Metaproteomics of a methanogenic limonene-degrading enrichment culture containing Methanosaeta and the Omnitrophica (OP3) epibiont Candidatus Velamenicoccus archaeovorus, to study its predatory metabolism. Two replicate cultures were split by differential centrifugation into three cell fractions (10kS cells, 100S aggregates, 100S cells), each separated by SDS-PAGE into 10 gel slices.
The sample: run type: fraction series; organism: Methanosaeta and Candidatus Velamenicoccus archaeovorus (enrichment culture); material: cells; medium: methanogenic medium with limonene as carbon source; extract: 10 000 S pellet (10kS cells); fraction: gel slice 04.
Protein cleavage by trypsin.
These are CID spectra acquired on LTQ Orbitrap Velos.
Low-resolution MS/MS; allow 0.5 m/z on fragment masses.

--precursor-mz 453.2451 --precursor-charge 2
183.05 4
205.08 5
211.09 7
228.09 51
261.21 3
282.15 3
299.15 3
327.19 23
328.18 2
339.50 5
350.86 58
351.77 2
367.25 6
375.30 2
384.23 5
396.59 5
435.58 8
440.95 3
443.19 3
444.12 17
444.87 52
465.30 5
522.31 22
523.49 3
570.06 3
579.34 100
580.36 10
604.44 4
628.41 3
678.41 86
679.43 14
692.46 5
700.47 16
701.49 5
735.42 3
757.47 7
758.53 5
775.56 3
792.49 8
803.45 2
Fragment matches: {"y3": 261.21, "y5": 465.30, "y6": 522.31, "y7": 579.34, "y8": 678.41, "y9": 792.49, "b2": 228.09, "b3": 327.19, "b4": 384.23, "b2-NH3": 211.09, "b4-NH3": 367.25, "b7-NH3": 628.41, "parent-H2O++": 444.12, "y6 isotope": 523.49, "y7 isotope": 580.36, "y8 isotope": 679.43}
Peptide matches:
#1 LNVGGGFGGK 0.99
Chemical formula: C40H64N12O12
Explained intensity: 64%
Bond coverage: 6 of 9
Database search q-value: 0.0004
Observed mass: 904.476 Da